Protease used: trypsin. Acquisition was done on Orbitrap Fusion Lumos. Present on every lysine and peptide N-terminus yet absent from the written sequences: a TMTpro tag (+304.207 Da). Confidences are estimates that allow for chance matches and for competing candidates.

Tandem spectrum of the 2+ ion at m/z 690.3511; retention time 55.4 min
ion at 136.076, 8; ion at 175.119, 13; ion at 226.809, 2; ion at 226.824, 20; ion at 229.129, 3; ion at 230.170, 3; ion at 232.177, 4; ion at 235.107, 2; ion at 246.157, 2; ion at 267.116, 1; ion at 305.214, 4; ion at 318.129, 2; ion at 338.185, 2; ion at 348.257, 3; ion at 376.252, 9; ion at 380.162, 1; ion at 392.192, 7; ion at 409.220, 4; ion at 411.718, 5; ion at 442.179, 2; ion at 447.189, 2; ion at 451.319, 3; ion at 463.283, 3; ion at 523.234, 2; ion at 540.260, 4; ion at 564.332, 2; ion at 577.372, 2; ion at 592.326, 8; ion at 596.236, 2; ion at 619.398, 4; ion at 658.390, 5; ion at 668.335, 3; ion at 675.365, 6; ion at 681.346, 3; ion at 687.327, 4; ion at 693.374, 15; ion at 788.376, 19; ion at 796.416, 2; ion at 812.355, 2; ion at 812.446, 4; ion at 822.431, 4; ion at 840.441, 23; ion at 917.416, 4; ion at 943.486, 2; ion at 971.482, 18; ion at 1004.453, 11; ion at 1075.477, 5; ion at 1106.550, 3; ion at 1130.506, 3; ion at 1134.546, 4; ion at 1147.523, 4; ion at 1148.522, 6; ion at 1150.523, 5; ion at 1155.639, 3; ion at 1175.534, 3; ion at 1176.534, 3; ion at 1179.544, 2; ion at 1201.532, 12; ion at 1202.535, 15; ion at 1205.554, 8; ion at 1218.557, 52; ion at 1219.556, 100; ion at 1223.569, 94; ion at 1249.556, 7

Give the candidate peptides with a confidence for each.
ASETFMYAR
Reliability: 0.99

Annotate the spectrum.
b5 840.441, y6 788.376, b6 971.482, b4 693.374, y1 175.119, y8 1004.453, b1 376.252, imm. Y 136.076, b3 592.326, y3-NH3 392.192, b4-H2O 675.365, y4 540.260, y7 917.416, y5 687.327, a5 812.446, b5-H2O 822.431, tag ion 305.214, y3 409.220, b7 1134.546, a1 348.257, b2 463.283, y2-NH3 229.129, prec-H2O++ 681.346, a7 1106.550, internal-FMY 442.179, a6 943.486, y2 246.157, a3 564.332, internal-SET 318.129, y4-NH3 523.234, internal-TFM 380.162

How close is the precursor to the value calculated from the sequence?
Against the calculated m/z of 690.3511, the error is +0.1 ppm.

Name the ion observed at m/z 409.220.
The ion at m/z 409.220 is y3, corresponding to the last 3 residues (YAR), charge 1+.

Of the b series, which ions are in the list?
b1, b2, b3, b4, b5, b6 and b7.